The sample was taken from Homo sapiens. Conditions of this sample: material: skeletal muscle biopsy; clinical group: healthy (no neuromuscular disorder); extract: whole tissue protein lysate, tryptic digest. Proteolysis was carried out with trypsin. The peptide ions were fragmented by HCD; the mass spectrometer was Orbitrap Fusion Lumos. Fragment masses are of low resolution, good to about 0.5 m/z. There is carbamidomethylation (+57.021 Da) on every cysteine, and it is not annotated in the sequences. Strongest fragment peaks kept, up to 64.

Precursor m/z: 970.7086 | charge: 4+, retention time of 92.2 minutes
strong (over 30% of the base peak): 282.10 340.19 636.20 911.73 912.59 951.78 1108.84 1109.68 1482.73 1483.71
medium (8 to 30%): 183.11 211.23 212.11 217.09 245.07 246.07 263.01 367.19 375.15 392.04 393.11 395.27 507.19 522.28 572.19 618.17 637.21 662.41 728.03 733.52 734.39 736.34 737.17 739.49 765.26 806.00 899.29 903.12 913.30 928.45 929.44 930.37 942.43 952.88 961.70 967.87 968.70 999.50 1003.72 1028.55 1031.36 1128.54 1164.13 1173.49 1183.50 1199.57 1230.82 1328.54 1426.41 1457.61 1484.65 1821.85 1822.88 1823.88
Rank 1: MNEVDFYEPFM(ox)DEPIAIPNKPYTEEELVEFVK with an M+1 precursor [0.85]
PTMs: oxidation on M11 | Calculated monoisotopic mass: 3877.7994 Da | Bonds covered: 13 of 31 | Protein match: Calsequestrin-2 (CASQ2, O14958) | Location: 211-242 | Organism: Homo sapiens | Observed mass: 3878.805 Da (M+1 peak)
What each peak is: 911.73 y15++, 1108.84 y19++, 1482.73 y12, 1483.71 y12 M+1, 1822.88 y15 M+1, 375.15 b3, 246.07 y2 or b2, 1003.72 y17++, 1821.85 y15, 1028.55 b8, 806.00 y13++, 522.28 y4, 967.87 y16++, 1230.82 y21++, 572.19 b5-NH3, 1426.41 y24++, 739.49 y19+++, 899.29 b7, 1164.13 y20-H2O++, 736.34 b6, 1173.49 y20++